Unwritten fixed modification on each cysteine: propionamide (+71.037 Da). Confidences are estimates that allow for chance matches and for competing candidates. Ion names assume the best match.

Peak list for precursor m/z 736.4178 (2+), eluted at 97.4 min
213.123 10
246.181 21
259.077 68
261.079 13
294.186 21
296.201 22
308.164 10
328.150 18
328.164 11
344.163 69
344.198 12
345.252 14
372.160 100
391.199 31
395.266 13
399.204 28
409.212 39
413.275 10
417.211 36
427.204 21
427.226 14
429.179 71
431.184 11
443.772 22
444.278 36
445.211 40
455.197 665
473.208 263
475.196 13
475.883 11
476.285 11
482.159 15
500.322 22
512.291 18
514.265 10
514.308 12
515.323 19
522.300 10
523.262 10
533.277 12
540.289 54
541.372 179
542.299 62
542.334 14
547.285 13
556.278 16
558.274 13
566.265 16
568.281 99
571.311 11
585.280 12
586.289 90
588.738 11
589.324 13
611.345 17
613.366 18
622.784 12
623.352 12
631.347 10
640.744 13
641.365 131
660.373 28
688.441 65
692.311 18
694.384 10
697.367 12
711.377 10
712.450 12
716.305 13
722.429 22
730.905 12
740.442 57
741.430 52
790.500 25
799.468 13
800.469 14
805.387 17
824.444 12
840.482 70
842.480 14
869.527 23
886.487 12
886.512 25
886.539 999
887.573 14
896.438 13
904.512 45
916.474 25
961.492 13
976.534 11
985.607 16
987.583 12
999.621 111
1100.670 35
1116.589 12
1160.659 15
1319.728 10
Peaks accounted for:
246.181,y2 +VK
345.252,y3 +V
541.372,y5 +PV
688.441,y6 +F
886.539,y8 +PT
443.772,y8++
999.621,y9 +L
500.322,y9++
1100.670,y10 +T
259.077,b2 +[Glu->pyro-Glu]-EM[Oxidation]
372.160,b3 +L
473.208,b4 +T
586.289,b5 +L
869.527,y8-NH3
542.334,y10-NH3++
308.164,b3-CH4SO
409.212,b4-CH4SO
455.197,b4-H2O
568.281,b5-H2O
344.163,a3
445.211,a4
344.198,internal FPV
395.266,internal PVVV
542.299,internal PTFPV
641.365,internal PTFPVV
Putative peptide: [Glu->pyro-Glu]-EM[Oxidation]LTLPTFPVVVK
Posterior probability: 75%

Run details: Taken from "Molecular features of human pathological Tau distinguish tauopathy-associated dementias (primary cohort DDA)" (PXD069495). Sample species: Homo sapiens. The protease here was trypsin. Spectra from timsTOF Pro.